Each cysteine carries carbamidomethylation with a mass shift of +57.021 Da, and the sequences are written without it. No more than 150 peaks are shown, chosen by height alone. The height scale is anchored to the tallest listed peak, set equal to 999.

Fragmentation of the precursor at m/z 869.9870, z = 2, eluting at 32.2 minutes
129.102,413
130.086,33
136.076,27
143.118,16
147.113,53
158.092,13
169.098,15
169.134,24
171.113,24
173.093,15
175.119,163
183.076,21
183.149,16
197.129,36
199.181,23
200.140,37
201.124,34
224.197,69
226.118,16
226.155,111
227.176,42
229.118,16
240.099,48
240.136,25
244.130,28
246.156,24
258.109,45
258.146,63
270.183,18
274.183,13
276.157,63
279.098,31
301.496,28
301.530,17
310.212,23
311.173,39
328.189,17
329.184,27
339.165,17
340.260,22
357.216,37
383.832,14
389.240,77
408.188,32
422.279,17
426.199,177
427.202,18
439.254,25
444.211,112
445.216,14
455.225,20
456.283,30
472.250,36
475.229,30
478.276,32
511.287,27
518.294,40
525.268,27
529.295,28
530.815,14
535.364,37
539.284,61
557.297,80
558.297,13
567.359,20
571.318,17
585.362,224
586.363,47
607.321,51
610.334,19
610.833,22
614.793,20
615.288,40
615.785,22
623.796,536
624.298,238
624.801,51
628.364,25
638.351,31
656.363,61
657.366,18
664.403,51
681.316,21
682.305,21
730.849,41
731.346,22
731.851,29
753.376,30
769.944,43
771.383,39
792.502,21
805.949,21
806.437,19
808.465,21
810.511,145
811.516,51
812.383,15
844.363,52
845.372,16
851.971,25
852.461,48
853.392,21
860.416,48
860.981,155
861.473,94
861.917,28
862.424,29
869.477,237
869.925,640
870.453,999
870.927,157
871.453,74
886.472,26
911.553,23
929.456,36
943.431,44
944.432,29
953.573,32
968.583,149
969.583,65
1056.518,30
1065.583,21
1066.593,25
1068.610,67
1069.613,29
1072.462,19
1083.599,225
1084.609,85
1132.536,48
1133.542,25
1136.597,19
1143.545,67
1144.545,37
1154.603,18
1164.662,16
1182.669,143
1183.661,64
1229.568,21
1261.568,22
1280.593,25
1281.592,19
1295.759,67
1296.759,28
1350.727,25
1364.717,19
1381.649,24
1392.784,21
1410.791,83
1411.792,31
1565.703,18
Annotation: y1-H2O (129.10); y10 (1083.60); y5 (585.36); b4-H2O (426.20); precursor-H2O^2 (860.98); y9 (968.58); y7 (810.51); y11 (1182.67); b4 (444.21); internal PK (226.16); y10 iso1 (1084.61); y13 (1410.79); b5 (557.30); y3 (389.24); y12 (1295.76); y9 iso1 (969.58); y2 (276.16); y2-H2O (258.15); b5-H2O (539.28); b6 (656.36); y1 (147.11); y7 iso1 (811.52); internal PKPVLE (664.40); y5 iso1 (586.36); y14^2 (769.94); b3-H2O (311.17); b7 (771.38); internal KDL (357.22); internal PKPVL (535.36); internal AK (200.14); internal PV (197.13); b9 (929.46); internal DL-CO (201.12); y1-NH3 (130.09); y13 iso1 (1411.79); b6-H2O (638.35); b7-H2O (753.38); y8^2 (456.28); y12 iso1 (1296.76); internal KD (244.13); a5 (529.30); b3 (329.18); internal PVLE (439.25); a6 (628.36); b13 (1350.73); y10-NH3 (1066.59); internal PV-CO (169.13); y8 (911.55); internal PVL (310.21); y7-H2O (792.50); y13-H2O (1392.78); b2-H2O (183.08); y10-H2O (1065.58); y5-H2O (567.36); b11-H2O (1136.60); b11 (1154.60); b6 iso1 (657.37); b4-H2O iso1 (427.20); internal DLV (328.19); internal PKPV (422.28); internal DL (229.12); y11-H2O (1164.66); a2 (173.09); b4 iso1 (445.22); b5 iso1 (558.30)
Candidates, best first:
1. EAKDLVDGTPKPVLEK (0.99)
Modifications: none
Molecular formula: C77H131N19O26
Theoretical neutral mass: 1737.9513 Da
Mass error: +4.7 ppm
Explained intensity: 42%
Backbone bonds with an ion: 12 of 15
Protein match: Large ribosomal subunit protein bL12 (rplL, A0ABY6I9Y2)
Precursor neutral mass: 1737.959 Da
Residues the ladder does not order: E1-A2, P10-K11, P12-V13
Likely also present: EQVTHSLVYNYNDR/2 at m/z 869.41, with y1 (175.12); b2 (258.11); y6 (844.36); y7 (943.43); y8 (1056.52); y9 (1143.55); y11 (1381.65)

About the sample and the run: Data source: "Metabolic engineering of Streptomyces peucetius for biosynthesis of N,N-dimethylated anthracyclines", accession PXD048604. Species of origin: Streptomyces peucetius subsp. caesius. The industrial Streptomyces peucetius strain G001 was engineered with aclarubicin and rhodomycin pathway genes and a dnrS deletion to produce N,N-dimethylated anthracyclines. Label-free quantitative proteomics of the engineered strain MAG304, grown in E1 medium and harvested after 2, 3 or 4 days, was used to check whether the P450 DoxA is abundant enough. The digesting enzyme was trypsin. Instrument and fragmentation method: Q Exactive HF, HCD.